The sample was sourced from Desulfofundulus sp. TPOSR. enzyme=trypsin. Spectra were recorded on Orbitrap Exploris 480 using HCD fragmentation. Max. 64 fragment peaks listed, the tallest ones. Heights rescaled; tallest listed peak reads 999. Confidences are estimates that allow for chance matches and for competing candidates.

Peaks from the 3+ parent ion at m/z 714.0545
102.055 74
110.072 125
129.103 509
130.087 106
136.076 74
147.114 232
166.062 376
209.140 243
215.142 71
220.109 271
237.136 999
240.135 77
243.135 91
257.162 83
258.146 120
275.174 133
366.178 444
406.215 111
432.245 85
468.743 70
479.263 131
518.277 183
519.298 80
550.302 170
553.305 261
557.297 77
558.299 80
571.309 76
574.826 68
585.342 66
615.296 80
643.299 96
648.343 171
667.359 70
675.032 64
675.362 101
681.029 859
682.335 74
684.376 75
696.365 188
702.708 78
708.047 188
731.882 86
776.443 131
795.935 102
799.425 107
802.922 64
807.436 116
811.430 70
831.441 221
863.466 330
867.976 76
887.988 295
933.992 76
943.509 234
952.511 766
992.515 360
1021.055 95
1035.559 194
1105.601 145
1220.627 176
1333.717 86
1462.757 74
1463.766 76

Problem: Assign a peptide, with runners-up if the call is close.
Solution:
  VHELAKELDIESKELMQK, very strong

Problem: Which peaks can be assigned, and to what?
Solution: 147.114: y_1+ | 275.174: y_2+ | 406.215: y_3+ | 519.298: y_4+ | 648.343: y_5+ | 776.443: y_6+ | 863.466: y_7+ | 432.245: y_7++ | 992.515: y_8+ | 1105.601: y_9+ | 553.305: y_9++ | 1220.627: y_10+ | 1333.717: y_11+ | 667.359: y_11++ | 1462.757: y_12+ | 731.882: y_12++ | 795.935: y_13++ | 831.441: y_14++ | 887.988: y_15++ | 952.511: y_16++ | 1021.055: y_17++ | 681.029: y_17+++ | 237.136: b_2+ | 366.178: b_3+ | 479.263: b_4+ | 240.135: b_4++ | 550.302: b_5+ | 807.436: b_7+ | 1035.559: b_9+ | 518.277: b_9++ | 574.826: b_10++ | 811.430: b_14++ | 867.976: b_15++ | 129.103: y_1-H2O+ | 130.087: y_1-NH3+ | 257.162: y_2-H2O+ | 258.146: y_2-NH3+ | 943.509: y_16-H2O++ | 802.922: b_14-NH3++ | 209.140: a_2+ | 708.047: prec-H2O+++ | 215.142: internal-EL-CO | 243.135: internal-EL | 102.055: immonium E | 110.072: immonium H | 1463.766: y_12+ isotope